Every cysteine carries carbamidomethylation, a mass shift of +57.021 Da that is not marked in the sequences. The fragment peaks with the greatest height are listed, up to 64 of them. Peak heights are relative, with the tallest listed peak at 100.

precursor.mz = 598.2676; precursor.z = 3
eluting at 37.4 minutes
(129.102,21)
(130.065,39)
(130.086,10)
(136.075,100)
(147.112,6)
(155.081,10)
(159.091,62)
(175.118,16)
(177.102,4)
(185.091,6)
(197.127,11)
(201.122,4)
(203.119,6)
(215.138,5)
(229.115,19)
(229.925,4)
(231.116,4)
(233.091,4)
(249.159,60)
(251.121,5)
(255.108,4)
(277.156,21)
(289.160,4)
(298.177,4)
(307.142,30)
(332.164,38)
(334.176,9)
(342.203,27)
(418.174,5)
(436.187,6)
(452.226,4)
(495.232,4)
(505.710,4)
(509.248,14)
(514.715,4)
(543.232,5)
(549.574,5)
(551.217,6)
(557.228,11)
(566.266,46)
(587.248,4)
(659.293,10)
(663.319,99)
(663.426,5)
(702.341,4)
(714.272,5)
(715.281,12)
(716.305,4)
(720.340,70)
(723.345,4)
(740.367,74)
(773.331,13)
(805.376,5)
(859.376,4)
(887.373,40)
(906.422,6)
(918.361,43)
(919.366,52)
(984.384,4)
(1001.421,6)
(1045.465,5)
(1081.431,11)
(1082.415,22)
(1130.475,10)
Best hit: DRGSGWGGNWGPGGYGGR [very high]
Modifications: none | Elemental formula: C77H105N27O24 | Calculated monoisotopic mass: 1791.7826 Da | Explained intensity: 49% | From protein: RNA recognition motif-containing protein (TGGT1_264610, A0A125YIU3) | Residues: 297-314 | Species: Toxoplasma gondii | Residues whose order the peaks leave open: D1-W6
Ions assigned: 136.075 = imm Y, 155.081 = int. GP, 159.091 = imm W, 175.118 = y1, 255.108 = b2-17, 289.160 = y3, 332.164 = y7^2+, 452.226 = y4, 509.248 = y5, 557.228 = b11-17^2+, 566.266 = y6, 659.293 = b6, 663.319 = y7, 716.305 = b7, 720.340 = y8, 773.331 = b8, 859.376 = a9, 887.373 = b9, 906.422 = y9, 1130.475 = b11

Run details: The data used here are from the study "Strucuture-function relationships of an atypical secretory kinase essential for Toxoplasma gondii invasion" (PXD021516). Sample origin: Toxoplasma gondii GT1. Protease used: trypsin. Instrument used: Q Exactive Plus.